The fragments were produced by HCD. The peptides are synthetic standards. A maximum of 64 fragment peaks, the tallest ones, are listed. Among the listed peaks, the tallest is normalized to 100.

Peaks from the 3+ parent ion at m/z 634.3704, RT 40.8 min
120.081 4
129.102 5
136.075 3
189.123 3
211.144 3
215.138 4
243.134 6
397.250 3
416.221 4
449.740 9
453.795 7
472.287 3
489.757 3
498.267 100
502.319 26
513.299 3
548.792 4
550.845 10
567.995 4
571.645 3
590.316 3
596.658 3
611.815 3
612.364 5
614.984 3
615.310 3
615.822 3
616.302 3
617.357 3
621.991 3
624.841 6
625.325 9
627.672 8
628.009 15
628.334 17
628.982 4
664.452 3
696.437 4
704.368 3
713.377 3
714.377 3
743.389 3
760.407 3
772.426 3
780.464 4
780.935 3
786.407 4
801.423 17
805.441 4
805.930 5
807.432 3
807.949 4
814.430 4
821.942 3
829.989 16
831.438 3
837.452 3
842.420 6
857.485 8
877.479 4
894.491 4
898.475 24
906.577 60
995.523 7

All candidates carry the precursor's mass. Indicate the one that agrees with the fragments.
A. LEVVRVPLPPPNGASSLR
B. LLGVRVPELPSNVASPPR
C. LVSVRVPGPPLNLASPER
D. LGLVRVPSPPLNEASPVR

Select A (LEVVRVPLPPPNGASSLR).

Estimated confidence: almost certain
Matched peaks: 211.14 int. PL; 215.14 a(2); 243.13 b(2); 397.25 b(7)(2+); 449.74 y(9)(2+); 453.80 b(8)(2+); 489.76 y(10)-17(2+); 498.27 y(10)(2+); 502.32 b(9)(2+); 550.85 b(10)(2+); 696.44 b(6); 704.37 y(7); 801.42 y(8); 829.99 y(16)(2+); 898.48 y(9); 906.58 b(8); 995.52 y(10)